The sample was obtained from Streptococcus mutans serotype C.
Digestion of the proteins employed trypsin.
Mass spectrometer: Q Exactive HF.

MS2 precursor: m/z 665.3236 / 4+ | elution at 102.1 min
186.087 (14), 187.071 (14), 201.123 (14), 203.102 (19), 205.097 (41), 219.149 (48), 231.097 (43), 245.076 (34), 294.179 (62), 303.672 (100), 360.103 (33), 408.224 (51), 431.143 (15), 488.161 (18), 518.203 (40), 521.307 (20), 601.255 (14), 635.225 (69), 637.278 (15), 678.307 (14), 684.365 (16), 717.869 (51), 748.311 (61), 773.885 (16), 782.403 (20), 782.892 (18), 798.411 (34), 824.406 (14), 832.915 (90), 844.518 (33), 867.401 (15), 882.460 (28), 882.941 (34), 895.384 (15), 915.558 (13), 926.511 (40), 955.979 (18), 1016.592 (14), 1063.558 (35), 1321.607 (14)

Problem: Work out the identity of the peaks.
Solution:
y2 +FK: 294.179
y3 +N: 408.224
y4 +L: 521.307
y5 +Y: 684.365
y6 +N: 798.411
y7 +K: 926.511
y8 +H: 1063.558
y11^2 +LEE: 717.869
y12^2 +E: 782.403
y13^2 +T: 832.915
y14^2 +V: 882.460
y15^2 +F: 955.979
b2 +FG: 205.097
b6: 635.225
b7 +I: 748.311
b8 +F: 895.384
y12-NH3^2: 773.885
y13-NH3^2: 824.406
internal AD: 187.071
internal VT: 201.123
internal TE-CO: 203.102
internal TE: 231.097
internal DE: 245.076
internal DED: 360.103

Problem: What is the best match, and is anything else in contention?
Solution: FGADEDIFVTELEEHKNYLNFK (confidence 99%)

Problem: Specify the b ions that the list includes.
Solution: b2, b6, b7 and b8.

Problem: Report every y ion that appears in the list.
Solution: y2, y3, y4, y5, y6, y7, y8, y11, y12, y13, y14 and y15.